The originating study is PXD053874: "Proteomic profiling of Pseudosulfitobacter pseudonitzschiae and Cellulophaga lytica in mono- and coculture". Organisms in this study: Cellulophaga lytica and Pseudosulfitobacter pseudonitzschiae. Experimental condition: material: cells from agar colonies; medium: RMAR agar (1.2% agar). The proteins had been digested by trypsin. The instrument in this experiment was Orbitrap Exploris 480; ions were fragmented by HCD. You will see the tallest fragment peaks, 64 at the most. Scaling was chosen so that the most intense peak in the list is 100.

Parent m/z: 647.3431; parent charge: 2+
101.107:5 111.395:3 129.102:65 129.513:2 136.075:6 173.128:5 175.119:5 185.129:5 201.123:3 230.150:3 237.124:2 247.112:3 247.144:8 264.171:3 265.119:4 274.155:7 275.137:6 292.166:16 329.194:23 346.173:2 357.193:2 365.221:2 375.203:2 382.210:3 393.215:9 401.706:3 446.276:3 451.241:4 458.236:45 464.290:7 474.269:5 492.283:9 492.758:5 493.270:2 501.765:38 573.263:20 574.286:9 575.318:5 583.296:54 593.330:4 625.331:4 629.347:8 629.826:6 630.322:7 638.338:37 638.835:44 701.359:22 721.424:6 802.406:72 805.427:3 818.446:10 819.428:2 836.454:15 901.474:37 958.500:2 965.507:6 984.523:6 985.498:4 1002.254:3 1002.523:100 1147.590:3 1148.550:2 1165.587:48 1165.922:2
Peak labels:
  175.119 y1 +R
  329.194 y3 +GP
  458.236 y4 +E
  573.263 y5 +D
  701.359 y6 +K
  802.406 y7 +T
  401.706 y7++
  901.474 y8 +V
  451.241 y8++
  1002.523 y9 +T
  501.765 y9++
  1165.587 y10 +Y
  583.296 y10++
  292.166 b2 +KY
  393.215 b3 +T
  492.283 b4 +V
  593.330 b5 +T
  721.424 b6 +K
  836.454 b7 +D
  985.498 y9-NH3
  492.758 y9-H2O++
  1148.550 y10-NH3
  574.286 y10-H2O++
  274.155 b2-H2O
  275.137 b2-NH3
  375.203 b3-H2O
  474.269 b4-H2O
  575.318 b5-H2O
  818.446 b7-H2O
  819.428 b7-NH3
  101.107 a1
  264.171 a2
  365.221 a3
  464.290 a4
  638.338 precursor-H2O++
  638.835 precursor-NH3++
  173.128 internal TV-CO
  201.123 internal TV
  230.150 internal TK
  237.124 internal YT-CO
  265.119 internal YT
  136.075 Y immonium
Putative peptide: KYTVTKDEGPR (prob. 99%)
Mods: none
Share of listed intensity explained: 83%
Backbone bonds with an ion: 9 of 10
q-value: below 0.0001
Protein match: Acetyl-CoA acetyltransferase (Celly_2544, F0RIL7)
Location: 211-221
Species: Cellulophaga lytica